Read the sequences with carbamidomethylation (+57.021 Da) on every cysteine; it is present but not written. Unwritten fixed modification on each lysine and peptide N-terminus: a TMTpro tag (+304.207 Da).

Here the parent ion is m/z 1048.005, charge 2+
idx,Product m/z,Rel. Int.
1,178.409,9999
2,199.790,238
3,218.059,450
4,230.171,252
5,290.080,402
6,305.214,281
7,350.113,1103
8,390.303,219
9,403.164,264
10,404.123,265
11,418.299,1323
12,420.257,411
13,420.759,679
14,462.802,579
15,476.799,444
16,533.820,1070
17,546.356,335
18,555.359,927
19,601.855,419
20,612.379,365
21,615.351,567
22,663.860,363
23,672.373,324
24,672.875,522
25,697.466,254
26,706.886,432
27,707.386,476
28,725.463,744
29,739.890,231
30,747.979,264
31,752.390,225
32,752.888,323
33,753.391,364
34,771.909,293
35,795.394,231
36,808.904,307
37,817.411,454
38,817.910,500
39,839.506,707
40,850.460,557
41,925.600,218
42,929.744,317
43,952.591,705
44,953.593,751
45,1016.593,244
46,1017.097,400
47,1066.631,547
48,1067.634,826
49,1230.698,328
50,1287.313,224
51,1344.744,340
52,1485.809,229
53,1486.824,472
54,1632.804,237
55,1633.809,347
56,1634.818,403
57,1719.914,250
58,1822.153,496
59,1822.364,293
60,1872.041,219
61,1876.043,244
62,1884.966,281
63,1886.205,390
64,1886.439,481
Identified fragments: [(305.21, "tag ion"), (350.11, "y_3+"), (390.30, "a_1+"), (403.16, "int CEI"), (404.12, "int NCE"), (418.30, "b_1+"), (533.82, "b_7++"), (555.36, "b_2+"), (612.38, "b_3+"), (615.35, "b_8++"), (663.86, "b_9-NH3++"), (672.37, "b_9++"), (672.88, "b_9++ isotope"), (697.47, "a_4+"), (725.46, "b_4+"), (752.39, "b_10++"), (752.89, "b_10++ isotope"), (753.39, "b_10++ 2nd isotope"), (839.51, "b_5+"), (952.59, "b_6+"), (953.59, "b_6+ isotope"), (1066.63, "b_7+"), (1632.80, "b_11+"), (1633.81, "b_11+ isotope"), (1634.82, "b_11+ 2nd isotope")]
Sequence: LHGLNINYNCEICGN
ID confidence: 99%
Could also be: none found
Chemical formula: C82[13C]7H140N24[15N]2O28S2
Cleavages seen: 12 of 14
Protein: Splicing factor 3A subunit 3 (SF3A3, Q12874)
Taxon: Homo sapiens
Cleavage: one end was not made by the enzyme
Order taken from the database: C13-N15

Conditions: Derived from Homo sapiens. Digested with trypsin. How were the spectra acquired? On Orbitrap Fusion Lumos, using HCD.